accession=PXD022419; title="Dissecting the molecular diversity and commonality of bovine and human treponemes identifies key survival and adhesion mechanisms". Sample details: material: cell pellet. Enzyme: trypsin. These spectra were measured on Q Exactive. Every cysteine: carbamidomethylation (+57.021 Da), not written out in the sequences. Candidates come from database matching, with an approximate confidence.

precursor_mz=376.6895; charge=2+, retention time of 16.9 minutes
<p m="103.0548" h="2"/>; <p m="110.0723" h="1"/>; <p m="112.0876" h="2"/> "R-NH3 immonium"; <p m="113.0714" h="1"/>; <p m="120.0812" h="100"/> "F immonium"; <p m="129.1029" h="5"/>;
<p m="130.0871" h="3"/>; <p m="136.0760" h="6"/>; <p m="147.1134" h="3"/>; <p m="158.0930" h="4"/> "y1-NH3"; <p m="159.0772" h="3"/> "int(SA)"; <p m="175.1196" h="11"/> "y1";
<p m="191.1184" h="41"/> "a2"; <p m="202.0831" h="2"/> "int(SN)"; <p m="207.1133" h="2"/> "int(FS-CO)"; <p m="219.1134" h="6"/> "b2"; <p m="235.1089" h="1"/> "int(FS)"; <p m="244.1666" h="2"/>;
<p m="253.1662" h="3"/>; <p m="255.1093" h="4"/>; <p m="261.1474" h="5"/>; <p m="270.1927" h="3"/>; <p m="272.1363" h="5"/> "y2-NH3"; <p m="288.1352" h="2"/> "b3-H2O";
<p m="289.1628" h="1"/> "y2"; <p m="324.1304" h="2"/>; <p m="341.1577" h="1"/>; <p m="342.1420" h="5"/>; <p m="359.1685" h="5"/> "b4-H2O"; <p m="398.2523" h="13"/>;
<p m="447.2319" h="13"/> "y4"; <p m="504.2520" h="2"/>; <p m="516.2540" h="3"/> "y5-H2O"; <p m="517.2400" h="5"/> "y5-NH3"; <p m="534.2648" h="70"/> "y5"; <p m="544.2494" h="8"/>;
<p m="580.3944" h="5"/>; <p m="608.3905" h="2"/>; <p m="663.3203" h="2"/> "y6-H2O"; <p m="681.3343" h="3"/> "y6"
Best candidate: AFSASNR (99%)
Molecular formula: C31H49N11O11 | Monoisotopic mass: 751.3613 Da | Precursor error: +4.2 ppm | Protein: Transketolase (tkt, A0A0B7GWP7) | Position in protein: 395-401 | Precursor neutral mass: 751.364 Da | Order not fixed by the main ion series: A4-S5